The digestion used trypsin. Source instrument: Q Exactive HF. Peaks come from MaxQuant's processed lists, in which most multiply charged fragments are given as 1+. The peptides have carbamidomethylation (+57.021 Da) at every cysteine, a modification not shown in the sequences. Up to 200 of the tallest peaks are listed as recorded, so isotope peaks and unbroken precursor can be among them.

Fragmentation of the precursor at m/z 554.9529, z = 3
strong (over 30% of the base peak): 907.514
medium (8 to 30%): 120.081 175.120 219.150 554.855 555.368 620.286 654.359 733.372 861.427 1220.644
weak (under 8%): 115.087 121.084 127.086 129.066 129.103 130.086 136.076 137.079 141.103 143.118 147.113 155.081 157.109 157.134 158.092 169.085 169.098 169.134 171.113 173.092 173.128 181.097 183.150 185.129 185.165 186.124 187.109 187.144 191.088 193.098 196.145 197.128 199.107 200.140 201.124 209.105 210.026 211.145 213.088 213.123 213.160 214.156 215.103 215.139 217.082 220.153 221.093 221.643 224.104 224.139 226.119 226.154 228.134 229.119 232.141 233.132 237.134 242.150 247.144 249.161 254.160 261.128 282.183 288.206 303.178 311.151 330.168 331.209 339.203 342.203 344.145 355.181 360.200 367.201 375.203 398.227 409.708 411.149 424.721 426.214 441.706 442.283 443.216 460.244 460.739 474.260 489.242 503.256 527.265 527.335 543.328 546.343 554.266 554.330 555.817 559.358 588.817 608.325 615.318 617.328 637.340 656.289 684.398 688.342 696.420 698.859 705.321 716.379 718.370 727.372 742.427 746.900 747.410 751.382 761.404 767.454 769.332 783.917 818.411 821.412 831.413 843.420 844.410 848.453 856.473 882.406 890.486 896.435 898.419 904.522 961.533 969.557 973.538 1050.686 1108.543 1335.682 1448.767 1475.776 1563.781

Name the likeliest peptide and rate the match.
VDLDTPDPRPPEGVR
Confidence: confident
Other possibilities: none found

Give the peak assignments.
175.120 y1 +R; 331.209 y3 +GV; 654.359 y6 +PPE; 907.514 y8 +PR; 1220.644 y11 +TPD; 1448.767 y13 +LD; 1563.781 y14 +D; 215.103 b2 +VD; 443.216 b4 +LD; 157.109 y1-H2O; 158.092 y1-NH3; 890.486 y8-NH3; 503.256 y9-NH3++; 187.109 a2; 171.113 int. TP-CO; 181.097 int. TP-H2O; 199.107 int. TP; 201.124 int. DL-CO; 213.088 int. PD; 217.082 int. DT; 229.119 int. DL; 254.160 int. PR; 330.168 int. LDT; 344.145 int. DLD

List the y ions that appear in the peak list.
y1, y3, y6, y8, y11, y13 and y14.

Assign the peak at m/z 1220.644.
m/z 1220.644: y11, the last 11 residues (TPDPRPPEGVR), charge 1+.

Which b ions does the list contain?
b2 and b4.

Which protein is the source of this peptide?
Carbamoyl-phosphate synthase L chain, ATP binding domain (SRIMR7_08375, A0ABY3YXX5), residues 122 to 136.